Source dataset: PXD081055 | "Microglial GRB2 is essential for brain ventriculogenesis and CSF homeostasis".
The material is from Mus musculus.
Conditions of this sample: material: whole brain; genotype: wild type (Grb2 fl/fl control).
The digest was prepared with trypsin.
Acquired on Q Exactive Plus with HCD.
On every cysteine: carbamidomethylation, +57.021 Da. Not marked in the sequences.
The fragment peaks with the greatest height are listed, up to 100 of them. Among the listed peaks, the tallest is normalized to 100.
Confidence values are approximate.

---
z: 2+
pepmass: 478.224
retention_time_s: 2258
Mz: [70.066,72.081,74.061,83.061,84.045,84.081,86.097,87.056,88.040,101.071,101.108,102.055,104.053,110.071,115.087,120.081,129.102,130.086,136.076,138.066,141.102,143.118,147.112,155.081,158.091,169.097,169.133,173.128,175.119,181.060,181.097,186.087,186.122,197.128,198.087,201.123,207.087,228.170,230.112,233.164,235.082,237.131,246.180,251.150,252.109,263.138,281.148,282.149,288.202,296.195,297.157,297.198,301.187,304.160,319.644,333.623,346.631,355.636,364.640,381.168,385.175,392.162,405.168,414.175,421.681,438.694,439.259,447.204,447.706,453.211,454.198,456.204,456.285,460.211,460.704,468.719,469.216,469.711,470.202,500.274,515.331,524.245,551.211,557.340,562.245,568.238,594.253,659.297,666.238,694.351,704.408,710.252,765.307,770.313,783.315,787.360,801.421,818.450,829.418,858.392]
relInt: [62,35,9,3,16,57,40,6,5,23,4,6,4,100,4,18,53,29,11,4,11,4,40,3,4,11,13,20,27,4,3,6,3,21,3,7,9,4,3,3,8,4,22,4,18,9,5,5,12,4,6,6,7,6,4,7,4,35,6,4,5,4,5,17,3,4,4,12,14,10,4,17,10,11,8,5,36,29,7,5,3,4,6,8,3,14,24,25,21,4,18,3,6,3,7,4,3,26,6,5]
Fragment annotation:
  70.07 imm P
  84.05 imm E-H2O
  101.07 imm Q
  102.06 imm E
  141.10 a2
  158.09 y1-NH3
  169.10 b2
  175.12 y1
  297.16 b3
  304.16 y2
  385.18 y6-H2O 2+
  469.22 p-H2O 2+
  469.71 p-NH3 2+
  562.25 y4
  659.30 y5
  787.36 y6
  858.39 y7
Suggested sequence: PAQPEEER (65%)